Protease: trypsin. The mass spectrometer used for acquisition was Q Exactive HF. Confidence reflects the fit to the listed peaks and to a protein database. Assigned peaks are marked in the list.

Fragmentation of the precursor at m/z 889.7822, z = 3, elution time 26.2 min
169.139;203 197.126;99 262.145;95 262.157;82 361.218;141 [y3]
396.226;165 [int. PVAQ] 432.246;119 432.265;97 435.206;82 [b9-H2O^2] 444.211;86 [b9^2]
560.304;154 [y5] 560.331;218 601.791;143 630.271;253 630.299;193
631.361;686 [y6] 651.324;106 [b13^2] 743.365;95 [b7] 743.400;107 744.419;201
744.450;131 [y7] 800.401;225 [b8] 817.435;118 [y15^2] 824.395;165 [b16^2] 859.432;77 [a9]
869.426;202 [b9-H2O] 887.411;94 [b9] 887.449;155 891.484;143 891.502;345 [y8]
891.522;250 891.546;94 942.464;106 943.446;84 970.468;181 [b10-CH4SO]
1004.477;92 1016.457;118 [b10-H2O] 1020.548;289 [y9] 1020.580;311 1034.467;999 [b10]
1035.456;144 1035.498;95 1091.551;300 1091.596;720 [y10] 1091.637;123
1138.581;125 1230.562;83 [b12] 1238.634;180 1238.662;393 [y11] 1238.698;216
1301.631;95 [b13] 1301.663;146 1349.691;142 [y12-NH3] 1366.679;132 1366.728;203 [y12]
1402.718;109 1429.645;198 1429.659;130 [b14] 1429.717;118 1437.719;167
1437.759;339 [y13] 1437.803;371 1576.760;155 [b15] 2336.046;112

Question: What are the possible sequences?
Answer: TREGADLGSM(+15.99)PVAQFAEFLAQAVSR
Estimated confidence: 99%
Alternative assignments: -

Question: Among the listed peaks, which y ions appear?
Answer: y3, y5, y6, y7, y8, y9, y10, y11, y12, y13 and y15.